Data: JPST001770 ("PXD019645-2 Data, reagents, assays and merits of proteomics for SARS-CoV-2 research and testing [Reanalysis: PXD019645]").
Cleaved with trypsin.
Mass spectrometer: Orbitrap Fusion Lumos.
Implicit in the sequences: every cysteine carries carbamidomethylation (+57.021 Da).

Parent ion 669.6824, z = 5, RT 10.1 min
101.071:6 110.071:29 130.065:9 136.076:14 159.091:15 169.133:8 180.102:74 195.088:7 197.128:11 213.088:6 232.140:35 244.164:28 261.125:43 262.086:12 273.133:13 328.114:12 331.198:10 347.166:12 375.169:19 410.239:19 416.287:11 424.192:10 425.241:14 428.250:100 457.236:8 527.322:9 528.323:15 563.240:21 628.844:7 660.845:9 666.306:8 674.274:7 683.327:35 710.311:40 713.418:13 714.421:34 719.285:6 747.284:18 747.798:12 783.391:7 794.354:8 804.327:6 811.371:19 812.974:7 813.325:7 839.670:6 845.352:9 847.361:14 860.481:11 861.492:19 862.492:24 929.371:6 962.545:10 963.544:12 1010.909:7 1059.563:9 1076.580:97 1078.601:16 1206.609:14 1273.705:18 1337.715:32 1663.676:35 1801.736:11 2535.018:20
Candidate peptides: {"NWRPEQPDDWYGHGLGGGEDCAHFTDDGR": "fairly high, 90%"}
Modifications: only the fixed ones
Calculated mass: 3343.3762 Da
Explained intensity: 33%
Precursor neutral mass: 3343.376 Da
Residues whose order the peaks leave open: N1-R3, P4-E5, D8-W10, G12-H13, G14-L15, G16-A22, T25-D26, G28-R29
Fragment matches: {"Imm-Q": 101.07, "Imm-H": 110.07, "Imm-Y": 136.08, "Imm-W": 159.09, "y2": 232.14, "a2": 273.13, "int(PDD)": 328.11, "y3": 347.17, "y7++": 424.19, "b3": 457.24, "y5": 563.24, "b5-NH3": 666.31, "y19+++": 674.27, "b5": 683.33, "y6": 710.31, "y14++": 747.28, "a6": 783.39, "b6-NH3": 794.35, "b6": 811.37, "y22+++": 812.97, "y23+++": 845.35, "y7": 847.36, "y18++": 929.37, "y19++": 1010.91, "y16": 1663.68}